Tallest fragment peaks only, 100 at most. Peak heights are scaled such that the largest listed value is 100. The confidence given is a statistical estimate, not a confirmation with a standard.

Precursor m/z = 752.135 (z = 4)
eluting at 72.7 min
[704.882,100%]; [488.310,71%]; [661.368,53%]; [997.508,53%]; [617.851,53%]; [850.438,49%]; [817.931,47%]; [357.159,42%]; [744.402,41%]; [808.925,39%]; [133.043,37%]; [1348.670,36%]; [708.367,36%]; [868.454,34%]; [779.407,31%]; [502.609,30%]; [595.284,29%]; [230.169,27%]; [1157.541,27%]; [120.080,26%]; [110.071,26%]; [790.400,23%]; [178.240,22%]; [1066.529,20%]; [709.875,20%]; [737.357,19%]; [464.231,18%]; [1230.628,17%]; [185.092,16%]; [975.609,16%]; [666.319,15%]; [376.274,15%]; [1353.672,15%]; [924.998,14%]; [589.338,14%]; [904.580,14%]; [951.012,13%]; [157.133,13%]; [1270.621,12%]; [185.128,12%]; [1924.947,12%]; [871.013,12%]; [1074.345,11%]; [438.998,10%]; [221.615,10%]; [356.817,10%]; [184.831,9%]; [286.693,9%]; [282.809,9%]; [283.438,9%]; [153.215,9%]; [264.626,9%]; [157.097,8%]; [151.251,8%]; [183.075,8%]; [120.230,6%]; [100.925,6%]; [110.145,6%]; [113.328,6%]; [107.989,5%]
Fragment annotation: y12^2+ = 704.882; y7^2+ = 488.310; y11^2+ = 661.368; b10 = 997.508; y10^2+ = 617.851; b9 = 850.438; y14^2+ = 817.931; y13-H2O^2+ = 744.402; y14-H2O^2+ = 808.925; imm C(cam) = 133.043; b7 = 708.367; y15^2+ = 868.454; b8 = 779.407; y13^3+ = 502.609; b6 = 595.284; tag ion = 230.169; b11 = 1157.541; imm F = 120.080; imm H = 110.071; PS internal = 185.092; y7 = 975.609; b13-H2O = 1353.672; y16^2+ = 924.998; y9^2+ = 589.338; y6 = 904.580; a2 = 157.133; b12 = 1270.621; b2 = 185.128; PS-CO internal = 157.097
Best match: LASGEHIAAFC[Carbamidomethyl]LTEPSSGSDAASIK[TMT6plex]TR
Assignment confidence: 0.99
Monoisotopic mass: 3004.5127 Da
Bond coverage: 16 of 26
From protein: Acyl-CoA dehydrogenase family member 9 (ACAD9, A0ABI7WV24)
Species: Felis catus
Order taken from the database: L1-A2, S3-H6, S19-D20, A22-R27

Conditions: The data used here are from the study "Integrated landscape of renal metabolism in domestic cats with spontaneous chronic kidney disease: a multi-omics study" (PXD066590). Taxon: Felis catus. Sample details: material: kidney medulla. Digestion was done with trypsin. Spectra were acquired on Orbitrap Fusion Lumos.